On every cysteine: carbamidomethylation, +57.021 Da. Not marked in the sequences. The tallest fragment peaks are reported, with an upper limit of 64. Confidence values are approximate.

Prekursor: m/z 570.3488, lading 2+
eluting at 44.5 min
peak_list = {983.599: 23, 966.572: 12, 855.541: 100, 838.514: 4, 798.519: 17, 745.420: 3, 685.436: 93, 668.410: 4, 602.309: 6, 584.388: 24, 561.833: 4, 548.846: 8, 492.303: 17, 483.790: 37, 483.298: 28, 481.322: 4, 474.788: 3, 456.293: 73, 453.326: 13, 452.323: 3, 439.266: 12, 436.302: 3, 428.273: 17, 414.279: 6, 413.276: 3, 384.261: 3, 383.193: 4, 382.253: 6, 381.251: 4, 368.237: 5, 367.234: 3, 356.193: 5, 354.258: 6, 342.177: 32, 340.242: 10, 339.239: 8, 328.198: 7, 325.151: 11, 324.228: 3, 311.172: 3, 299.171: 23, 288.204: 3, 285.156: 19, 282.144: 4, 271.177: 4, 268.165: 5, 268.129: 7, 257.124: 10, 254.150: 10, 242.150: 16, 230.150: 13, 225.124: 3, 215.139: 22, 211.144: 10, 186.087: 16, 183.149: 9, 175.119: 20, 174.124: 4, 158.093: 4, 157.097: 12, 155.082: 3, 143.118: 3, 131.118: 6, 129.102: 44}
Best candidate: (+43.01)-IQGITKPAIR (99%)
Mass error: +0.7 ppm
Matched intensity: 74%
From protein: Histone H4 (H4C1, P62805)
Protein positions: 27-36
Protein's organism: Homo sapiens
What each peak is: 175.119 [y1]; 288.204 [y2]; 456.293 [y4]; 584.388 [y5]; 685.436 [y6]; 798.519 [y7]; 855.541 [y8]; 428.273 [y8^2]; 983.599 [y9]; 492.303 [y9^2]; 157.097 [b1]; 285.156 [b2]; 342.177 [b3]; 158.093 [y1-17]; 271.177 [y2-17]; 439.266 [y4-17]; 668.410 [y6-17]; 838.514 [y8-17]; 966.572 [y9-17]; 483.790 [y9-17^2]; 268.129 [b2-17]; 325.151 [b3-17]; 129.102 [a1]; 561.833 [parent-17^2]; 186.087 [int QG]; 215.139 [int IT]; 230.150 [int TK]; 299.171 [int QGI]

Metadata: Sample: Homo sapiens. Sample details: clinical group: histologically normal; time: adult; material: CD4+ T cells; extract: basic reversed-phase peptide fractionation; method: basic reversed-phase fractionation, LTQ Orbitrap Elite; fraction: 24. Peptides were fragmented with HCD.